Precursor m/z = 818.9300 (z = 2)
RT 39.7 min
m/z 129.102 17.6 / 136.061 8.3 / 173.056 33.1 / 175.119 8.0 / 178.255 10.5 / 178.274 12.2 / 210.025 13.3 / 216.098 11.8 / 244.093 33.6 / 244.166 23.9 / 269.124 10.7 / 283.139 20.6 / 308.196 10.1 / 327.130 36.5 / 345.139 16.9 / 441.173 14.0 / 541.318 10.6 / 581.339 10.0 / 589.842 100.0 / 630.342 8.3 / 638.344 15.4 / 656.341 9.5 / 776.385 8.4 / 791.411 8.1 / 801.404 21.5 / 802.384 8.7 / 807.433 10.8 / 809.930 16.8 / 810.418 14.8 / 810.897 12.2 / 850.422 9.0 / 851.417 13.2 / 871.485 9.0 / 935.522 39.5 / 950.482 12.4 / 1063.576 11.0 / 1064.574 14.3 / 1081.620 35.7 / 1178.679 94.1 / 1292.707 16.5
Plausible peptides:
1. [+43.0058]-EATNPPIIQEEKPK 85%
2. other 15%
Monoisotopic mass: 1635.8468 Da | Backbone bonds with an ion: 8 of 13 | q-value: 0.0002 | Source protein: Protein disulfide-isomerase A3 (Pdia3, P27773) | Residues: 483-496 | Residues the ladder does not order: P6-I7, I8-Q9, E10-K12, P13-K14
Fragment ions: y1-H2O at 129.102 | b1 at 173.056 | a2 at 216.098 | b2 at 244.093 | y2 at 244.166 | int(PPI) at 308.196 | b3-H2O at 327.130 | b3 at 345.139 | b4-H2O at 441.173 | y9²⁺ at 541.318 | y10-NH3²⁺ at 581.339 | y10²⁺ at 589.842 | y5 at 630.342 | y11-NH3²⁺ at 638.344 | p-H2O²⁺ at 809.930 | p-NH3²⁺ at 810.418 | y7 at 871.485 | y9 at 1081.620 | y10 at 1178.679 | y11 at 1292.707

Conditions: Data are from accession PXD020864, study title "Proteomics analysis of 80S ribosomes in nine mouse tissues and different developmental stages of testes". Sample origin: Mus musculus. Experimental condition: material: kidney; time: adult; extract: 80S ribosome (monosome) proteins. enzyme=trypsin. The mass spectrometer used was Orbitrap Fusion Lumos, with HCD as the fragmentation method.